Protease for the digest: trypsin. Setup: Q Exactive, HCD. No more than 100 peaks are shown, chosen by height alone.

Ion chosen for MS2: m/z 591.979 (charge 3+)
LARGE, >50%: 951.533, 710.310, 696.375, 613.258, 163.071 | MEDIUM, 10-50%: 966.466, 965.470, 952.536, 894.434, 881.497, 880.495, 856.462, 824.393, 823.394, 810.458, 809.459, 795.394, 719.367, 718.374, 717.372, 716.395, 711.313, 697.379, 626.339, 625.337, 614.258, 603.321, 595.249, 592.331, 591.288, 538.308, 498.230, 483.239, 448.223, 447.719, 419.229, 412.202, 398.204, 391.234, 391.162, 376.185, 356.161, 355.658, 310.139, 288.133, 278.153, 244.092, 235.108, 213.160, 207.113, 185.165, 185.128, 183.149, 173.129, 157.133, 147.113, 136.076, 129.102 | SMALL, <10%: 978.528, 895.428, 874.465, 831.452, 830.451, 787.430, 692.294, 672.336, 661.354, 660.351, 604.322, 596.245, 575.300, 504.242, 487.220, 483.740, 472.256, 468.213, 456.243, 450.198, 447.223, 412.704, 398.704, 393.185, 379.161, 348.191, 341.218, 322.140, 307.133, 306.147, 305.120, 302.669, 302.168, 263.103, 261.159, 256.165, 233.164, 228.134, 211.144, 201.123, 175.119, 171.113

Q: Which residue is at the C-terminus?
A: It is lysine (K).

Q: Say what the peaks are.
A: y1 147.113, y2 278.153, y3 391.234, y4 538.308, y5 625.337, y6 696.375, y7 809.459, y8 880.495, y9 951.533, b4 498.230, b5 613.258, b5^2+ 307.133, b6 710.310, b6^2+ 355.658, b7 823.394, b7^2+ 412.202, b8 894.434, b8^2+ 447.719, b9 965.470, b9^2+ 483.239, b11^2+ 575.300, y1-18 129.102, b5-18 595.249, b6-18 692.294, a7 795.394, internal IA-28 157.133, internal PI-28 183.149, internal IA 185.128, internal SF-28 207.113, internal PI 211.144, internal FL-28 233.164, internal SF 235.108, internal IAA 256.165, internal FL 261.159, internal ASF-18 288.133, internal ASF 306.147, internal SFL 348.191, internal LASF 419.229, b6^2+ M+1 356.161, b7^2+ M+1 412.704, b8^2+ M+1 448.223, b9^2+ M+1 483.740, b5 M+1 614.258, y5 M+1 626.339, y6 M+1 697.379, b6 M+1 711.313, y7 M+1 810.458, b7 M+1 824.393, y8 M+1 881.497, y9 M+1 952.536, b9 M+1 966.466

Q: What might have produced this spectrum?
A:
1) ERPDDPIAALASFLMK (confident)

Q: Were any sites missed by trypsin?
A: None.

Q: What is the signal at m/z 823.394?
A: Peak m/z 823.394 -> b7: the first 7 residues (ERPDDPI), charge 1+.